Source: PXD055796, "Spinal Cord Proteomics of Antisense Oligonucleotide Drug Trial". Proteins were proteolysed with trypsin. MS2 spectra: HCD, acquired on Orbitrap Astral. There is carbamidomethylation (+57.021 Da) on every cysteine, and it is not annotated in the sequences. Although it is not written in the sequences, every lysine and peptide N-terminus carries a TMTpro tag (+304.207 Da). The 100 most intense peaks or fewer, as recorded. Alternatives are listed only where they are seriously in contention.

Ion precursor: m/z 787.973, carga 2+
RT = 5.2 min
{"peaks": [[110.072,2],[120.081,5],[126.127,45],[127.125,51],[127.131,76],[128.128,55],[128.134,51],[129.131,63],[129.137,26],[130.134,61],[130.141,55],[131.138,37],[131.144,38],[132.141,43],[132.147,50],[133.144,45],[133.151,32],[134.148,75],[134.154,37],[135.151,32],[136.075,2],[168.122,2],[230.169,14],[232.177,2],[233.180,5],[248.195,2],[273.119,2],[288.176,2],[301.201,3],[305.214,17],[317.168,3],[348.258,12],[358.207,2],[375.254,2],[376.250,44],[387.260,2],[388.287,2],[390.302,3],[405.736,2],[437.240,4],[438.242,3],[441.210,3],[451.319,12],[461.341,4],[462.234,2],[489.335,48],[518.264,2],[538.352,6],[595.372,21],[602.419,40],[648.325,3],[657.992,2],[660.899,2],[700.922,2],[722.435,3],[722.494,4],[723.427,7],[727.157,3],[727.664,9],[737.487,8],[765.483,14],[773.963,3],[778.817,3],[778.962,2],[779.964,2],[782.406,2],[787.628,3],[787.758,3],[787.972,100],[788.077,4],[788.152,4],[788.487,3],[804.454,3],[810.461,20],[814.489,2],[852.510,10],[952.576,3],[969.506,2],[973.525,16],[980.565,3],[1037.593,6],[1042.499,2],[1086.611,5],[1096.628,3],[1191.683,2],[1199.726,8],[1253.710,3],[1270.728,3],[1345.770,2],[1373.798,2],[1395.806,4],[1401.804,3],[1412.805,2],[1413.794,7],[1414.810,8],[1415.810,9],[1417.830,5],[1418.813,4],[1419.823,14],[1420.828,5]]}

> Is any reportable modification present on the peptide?
Modifications to report: none.

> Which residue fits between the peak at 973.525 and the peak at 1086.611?
Between the peaks lies a gap of 113.086, matching leucine or isoleucine (L/I), for which the residue mass is 113.084.

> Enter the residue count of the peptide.
Residue count: 9.

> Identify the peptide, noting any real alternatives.
1. ALLYSQGSK [secure]

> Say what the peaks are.
y1 (451.32); y2 (538.35); y3 (595.37); y4 (723.43); y5 (810.46); y5^2+ (405.74); y6 (973.53); y7 (1086.61); b1 (376.25); b2 (489.34); b3 (602.42); b4 (765.48); b5 (852.51); b6 (980.57); b7 (1037.59); a1 (348.26); a2 (461.34); a4 (737.49); a6 (952.58); precursor-H2O^2+ (778.96); precursor^2+ (787.97); int SQG (273.12); immonium Y (136.08); tag ion (305.21); reporter (126.13); reporter (127.13); reporter (127.13); reporter (128.13); reporter (128.13); reporter (129.13); reporter (129.14); reporter (130.13); reporter (130.14); reporter (131.14); reporter (131.14); reporter (132.14); reporter (132.15); reporter (133.14); reporter (133.15); reporter (134.15); reporter (134.15); reporter (135.15)

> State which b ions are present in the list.
b1, b2, b3, b4, b5, b6 and b7.

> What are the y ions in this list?
y1, y2, y3, y4, y5, y6 and y7.

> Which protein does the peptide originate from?
Prostaglandin-H2 D-isomerase (PTGDS, P41222), residues 129 to 137.